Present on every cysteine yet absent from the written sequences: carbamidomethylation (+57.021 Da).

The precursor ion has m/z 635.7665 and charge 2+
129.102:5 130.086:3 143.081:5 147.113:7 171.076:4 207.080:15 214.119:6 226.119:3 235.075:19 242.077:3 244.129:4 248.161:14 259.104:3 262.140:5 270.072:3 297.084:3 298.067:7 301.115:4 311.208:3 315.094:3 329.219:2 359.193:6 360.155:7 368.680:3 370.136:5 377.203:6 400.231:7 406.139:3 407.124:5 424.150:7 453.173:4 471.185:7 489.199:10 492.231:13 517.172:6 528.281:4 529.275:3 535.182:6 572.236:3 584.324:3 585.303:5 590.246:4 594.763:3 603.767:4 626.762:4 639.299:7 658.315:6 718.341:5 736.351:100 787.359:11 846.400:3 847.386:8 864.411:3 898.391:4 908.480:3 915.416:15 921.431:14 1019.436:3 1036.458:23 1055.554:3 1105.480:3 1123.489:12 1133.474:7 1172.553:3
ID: M(ox)SN(deam)GQPFDETK (confidence 0.99)
Modified residues: oxidation on M1 and deamidation on N3
Molecular formula: C52H79N13O22S
Backbone bonds with an ion: 10 of 10
Peaks accounted for: 147.113 y1; 248.161 y2; 377.203 y3; 492.231 y4; 639.299 y5; 736.351 y6; 368.680 y6++; 864.411 y7; 921.431 y8; 1036.458 y9; 1123.489 y10; 235.075 b2; 407.124 b4; 535.182 b5; 129.102 y1-H2O; 130.086 y1-NH3; 359.193 y3-H2O; 718.341 y6-H2O; 846.400 y7-H2O; 847.386 y7-NH3; 1019.436 y9-NH3; 1105.480 y10-H2O; 171.076 b2-CH4SO; 471.185 b5-CH4SO; 517.172 b5-H2O; 207.080 a2; 603.767 prec-CH4SO++; 626.762 prec-H2O++; 226.119 int(QP); 301.115 int(N(deam)GQ); 360.155 int(PFD); 489.199 int(PFDE); 590.246 int(PFDET)

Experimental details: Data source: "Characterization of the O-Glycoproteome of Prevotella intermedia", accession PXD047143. The sample material stems from Prevotella intermedia ATCC 25611 = DSM 20706. Cleaved with trypsin. The instrument used was Orbitrap Fusion Lumos.